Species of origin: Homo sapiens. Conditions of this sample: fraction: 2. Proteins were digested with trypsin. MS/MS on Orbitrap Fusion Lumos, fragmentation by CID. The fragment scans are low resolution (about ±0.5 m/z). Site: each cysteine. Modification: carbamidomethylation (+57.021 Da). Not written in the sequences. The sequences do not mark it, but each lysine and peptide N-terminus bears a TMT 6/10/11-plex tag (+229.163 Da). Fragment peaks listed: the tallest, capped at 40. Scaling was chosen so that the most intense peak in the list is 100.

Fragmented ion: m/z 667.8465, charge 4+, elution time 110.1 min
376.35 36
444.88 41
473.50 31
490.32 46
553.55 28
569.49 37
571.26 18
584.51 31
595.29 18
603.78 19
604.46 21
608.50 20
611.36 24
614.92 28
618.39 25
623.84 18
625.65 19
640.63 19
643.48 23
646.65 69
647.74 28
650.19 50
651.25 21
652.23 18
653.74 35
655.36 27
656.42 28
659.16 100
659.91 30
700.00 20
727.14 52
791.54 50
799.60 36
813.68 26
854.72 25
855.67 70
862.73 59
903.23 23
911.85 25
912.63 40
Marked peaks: 376.35 [y1] | 490.32 [y2] | 862.73 [y15^2] | 604.46 [b4] | 659.16 [b12^2] | 903.23 [b17^2] | 643.48 [y4-NH3 or b5-H2O]
Likeliest peptide: GIGM[+15.9949]GNIGPAGM[+15.9949]GMEGIGFGINK, 0.45; else GIGM[+15.9949]GNIGPAGMGM[+15.9949]EGIGFGINK, 0.30; else GIGMGNIGPAGM[+15.9949]GM[+15.9949]EGIGFGINK, 0.15
The fragments leave the site open.
Source protein: Heterogeneous nuclear ribonucleoprotein M (HNRNPM, P52272); Species: Homo sapiens